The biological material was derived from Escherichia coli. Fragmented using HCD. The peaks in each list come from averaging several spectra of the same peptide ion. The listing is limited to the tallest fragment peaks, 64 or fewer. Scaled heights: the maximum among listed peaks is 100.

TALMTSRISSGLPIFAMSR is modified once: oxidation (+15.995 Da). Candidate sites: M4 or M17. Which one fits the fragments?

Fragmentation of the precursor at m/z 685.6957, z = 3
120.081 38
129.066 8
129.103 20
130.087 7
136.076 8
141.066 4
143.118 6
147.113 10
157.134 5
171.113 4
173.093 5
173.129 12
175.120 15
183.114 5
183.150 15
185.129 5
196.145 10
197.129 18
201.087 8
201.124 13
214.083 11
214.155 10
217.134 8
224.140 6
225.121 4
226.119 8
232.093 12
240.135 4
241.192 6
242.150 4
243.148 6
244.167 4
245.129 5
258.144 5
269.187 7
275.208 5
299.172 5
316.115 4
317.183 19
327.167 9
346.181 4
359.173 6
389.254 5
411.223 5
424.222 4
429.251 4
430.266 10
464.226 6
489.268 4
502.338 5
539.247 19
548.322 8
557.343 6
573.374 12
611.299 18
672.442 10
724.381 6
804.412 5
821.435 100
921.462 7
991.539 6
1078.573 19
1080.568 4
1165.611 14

M4, not M17, is consistent with y5 at 611.299, y7 at 821.435 and y10 at 1078.573. The modification is located at M4, i.e. TALM[Oxidation]TSRISSGLPIFAMSR.

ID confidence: 0.99
Explained peaks: 175.120 (y1); 464.226 (y4); 611.299 (y5); 724.381 (y6); 821.435 (y7); 411.223 (y7(2+)); 991.539 (y9); 1078.573 (y10); 1165.611 (y11); 173.093 (b2); 489.268 (b9(2+)); 245.129 (y2-17); 804.412 (y7-17); 214.083 (internal SSG-18); 232.093 (internal SSG); 240.135 (internal SGL-18); 258.144 (internal SGL); 429.251 (internal PIFA); 120.081 (imm(F))